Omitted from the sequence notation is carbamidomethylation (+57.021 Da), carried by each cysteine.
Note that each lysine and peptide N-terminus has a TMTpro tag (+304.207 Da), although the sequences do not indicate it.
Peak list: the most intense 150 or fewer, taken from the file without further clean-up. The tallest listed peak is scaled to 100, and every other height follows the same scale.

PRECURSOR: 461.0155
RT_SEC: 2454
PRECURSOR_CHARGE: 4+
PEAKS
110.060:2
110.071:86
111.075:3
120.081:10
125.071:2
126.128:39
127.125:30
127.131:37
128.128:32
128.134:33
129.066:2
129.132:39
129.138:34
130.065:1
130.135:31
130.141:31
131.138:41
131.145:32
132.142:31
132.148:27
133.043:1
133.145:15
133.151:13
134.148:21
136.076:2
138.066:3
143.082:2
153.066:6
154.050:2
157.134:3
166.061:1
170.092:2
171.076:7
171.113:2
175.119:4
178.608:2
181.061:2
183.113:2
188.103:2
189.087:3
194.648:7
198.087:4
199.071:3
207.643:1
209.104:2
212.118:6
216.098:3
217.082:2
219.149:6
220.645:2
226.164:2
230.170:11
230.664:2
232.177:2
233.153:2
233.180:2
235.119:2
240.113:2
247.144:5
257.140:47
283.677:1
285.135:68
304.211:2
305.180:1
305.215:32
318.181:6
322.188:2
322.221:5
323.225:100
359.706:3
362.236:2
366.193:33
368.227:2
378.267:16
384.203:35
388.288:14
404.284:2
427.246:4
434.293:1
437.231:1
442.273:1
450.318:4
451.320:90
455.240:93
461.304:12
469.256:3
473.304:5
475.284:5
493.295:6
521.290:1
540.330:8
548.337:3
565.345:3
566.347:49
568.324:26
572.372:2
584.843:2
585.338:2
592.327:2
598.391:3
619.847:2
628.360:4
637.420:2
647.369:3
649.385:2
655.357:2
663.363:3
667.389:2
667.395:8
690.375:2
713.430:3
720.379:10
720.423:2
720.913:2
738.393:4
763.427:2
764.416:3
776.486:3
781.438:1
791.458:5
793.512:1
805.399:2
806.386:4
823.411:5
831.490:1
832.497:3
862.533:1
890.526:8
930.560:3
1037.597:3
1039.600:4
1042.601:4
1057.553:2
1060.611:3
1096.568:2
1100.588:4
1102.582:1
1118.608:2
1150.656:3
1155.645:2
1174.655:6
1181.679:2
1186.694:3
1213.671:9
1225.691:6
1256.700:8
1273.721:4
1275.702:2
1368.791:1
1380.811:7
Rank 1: HFVALSTNTDK
Confidence: 0.90
Lower-ranked matches: n/a
Mods: only the fixed ones
Calculated monoisotopic mass: 1840.0340 Da
Mass error: -0.6 ppm
Share of listed intensity explained: 51%
Source protein: Glucose-6-phosphate isomerase (Gpi, Q6P6V0)
Taxon: Rattus norvegicus
Precursor neutral mass: 1840.033 Da
Stretches of unproven order: F2-T7
Labelled peaks: 110.071 (Imm-H), 111.075 (Imm-H isotope), 120.081 (Imm-F), 126.128 (reporter), 127.125 (reporter), 127.131 (reporter), 128.128 (reporter), 128.134 (reporter), 129.132 (reporter), 129.138 (reporter), 130.135 (reporter), 130.141 (reporter), 131.138 (reporter), 131.145 (reporter), 132.142 (reporter), 132.148 (reporter), 133.145 (reporter), 133.151 (reporter), 134.148 (reporter), 226.164 (y1 2+), 283.677 (y2 2+), 305.215 (whole tag), 318.181 (int(FVA)), 434.293 (y1-NH3), 442.273 (b1), 451.320 (y1), 548.337 (y2-H2O), 566.347 (y2), 649.385 (y3-H2O), 667.395 (y3), 763.427 (y4-H2O), 764.416 (y4-NH3), 781.438 (y4), 1042.601 (b7-H2O), 1060.611 (b7), 1174.655 (b8), 1275.702 (b9)

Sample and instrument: Species: Rattus norvegicus. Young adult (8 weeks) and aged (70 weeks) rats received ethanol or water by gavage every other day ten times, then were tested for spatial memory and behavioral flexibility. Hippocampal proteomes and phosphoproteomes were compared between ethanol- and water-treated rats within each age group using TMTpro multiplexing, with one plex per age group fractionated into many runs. Digest: trypsin. Instrument | Q Exactive HF.